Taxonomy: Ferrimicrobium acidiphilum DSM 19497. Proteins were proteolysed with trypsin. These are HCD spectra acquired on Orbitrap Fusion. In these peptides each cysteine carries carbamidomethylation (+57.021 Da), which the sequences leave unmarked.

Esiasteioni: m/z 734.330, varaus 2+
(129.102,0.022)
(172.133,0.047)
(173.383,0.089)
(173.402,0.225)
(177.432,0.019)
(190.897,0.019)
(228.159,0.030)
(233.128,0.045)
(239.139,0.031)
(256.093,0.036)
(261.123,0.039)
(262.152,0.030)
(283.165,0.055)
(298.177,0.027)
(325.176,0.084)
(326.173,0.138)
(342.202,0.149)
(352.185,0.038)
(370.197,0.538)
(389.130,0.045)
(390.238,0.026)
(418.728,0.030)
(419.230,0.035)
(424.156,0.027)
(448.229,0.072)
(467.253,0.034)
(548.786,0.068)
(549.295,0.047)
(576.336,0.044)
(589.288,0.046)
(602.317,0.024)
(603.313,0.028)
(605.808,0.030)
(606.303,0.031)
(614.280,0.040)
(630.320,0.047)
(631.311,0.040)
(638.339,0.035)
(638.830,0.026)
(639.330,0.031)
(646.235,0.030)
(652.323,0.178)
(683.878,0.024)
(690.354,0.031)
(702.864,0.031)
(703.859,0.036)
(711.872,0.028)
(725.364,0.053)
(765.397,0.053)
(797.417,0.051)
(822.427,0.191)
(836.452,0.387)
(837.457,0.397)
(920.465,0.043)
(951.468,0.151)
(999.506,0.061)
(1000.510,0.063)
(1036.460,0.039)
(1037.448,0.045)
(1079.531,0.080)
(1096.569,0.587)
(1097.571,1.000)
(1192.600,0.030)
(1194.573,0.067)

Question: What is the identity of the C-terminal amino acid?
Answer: It is arginine (R).

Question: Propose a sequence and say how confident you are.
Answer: DSADQEGIGFWSR (0.99)

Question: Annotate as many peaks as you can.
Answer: 256.093 [b3-H2O+] | 262.152 [y2+] | 389.130 [b4+] | 448.229 [y3+] | 646.235 [b6+] | 652.323 [y5+] | 765.397 [y6+] | 822.427 [y7+] | 951.468 [y8+] | 1079.531 [y9+] | 1194.573 [y10+]

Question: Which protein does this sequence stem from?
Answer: Major facilitator superfamily protein (FEAC_01980, A0A0D8FYG2), residues 199 to 211.

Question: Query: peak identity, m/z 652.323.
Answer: The peak at m/z 652.323 belongs to y5+, i.e. the last 5 residues (GFWSR), charge 1+.

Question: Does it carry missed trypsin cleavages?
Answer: Missed sites: 0.

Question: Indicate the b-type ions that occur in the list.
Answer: b4 and b6.